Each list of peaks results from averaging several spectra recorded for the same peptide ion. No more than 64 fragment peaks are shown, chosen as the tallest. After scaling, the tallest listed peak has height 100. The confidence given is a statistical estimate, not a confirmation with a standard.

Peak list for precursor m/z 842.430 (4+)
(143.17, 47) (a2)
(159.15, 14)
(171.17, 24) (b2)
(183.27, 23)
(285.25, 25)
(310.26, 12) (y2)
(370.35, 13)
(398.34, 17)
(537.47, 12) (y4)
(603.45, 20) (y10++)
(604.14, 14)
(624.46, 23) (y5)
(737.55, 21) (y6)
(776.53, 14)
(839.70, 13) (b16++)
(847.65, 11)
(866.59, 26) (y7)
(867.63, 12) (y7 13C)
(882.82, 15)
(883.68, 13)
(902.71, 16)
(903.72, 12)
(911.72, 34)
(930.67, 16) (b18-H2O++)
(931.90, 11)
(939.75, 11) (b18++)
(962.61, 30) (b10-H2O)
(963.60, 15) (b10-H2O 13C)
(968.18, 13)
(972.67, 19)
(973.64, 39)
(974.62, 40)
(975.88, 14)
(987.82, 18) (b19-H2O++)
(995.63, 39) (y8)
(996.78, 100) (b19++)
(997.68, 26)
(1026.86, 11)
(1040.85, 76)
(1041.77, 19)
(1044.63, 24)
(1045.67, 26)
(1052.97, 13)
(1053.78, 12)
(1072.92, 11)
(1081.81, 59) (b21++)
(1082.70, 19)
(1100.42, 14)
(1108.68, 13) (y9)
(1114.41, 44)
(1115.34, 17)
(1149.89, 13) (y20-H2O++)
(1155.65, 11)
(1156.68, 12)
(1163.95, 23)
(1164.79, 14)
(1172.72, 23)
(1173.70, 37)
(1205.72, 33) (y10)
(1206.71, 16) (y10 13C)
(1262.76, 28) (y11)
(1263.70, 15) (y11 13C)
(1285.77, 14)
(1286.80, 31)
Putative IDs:
1) AVETGGC[Carbamidomethyl]PHAAIREDISINLGPLEELSNLYK 99%
Modifications: carbamidomethylation on C7 | Elemental formula: C146H236N40O49S | Share of listed intensity explained: 42% | Bonds covered: 13 of 30

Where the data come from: The sample was sourced from Zea mays. Ions fragmented via HCD. Fragment masses are of low resolution, good to about 0.5 m/z.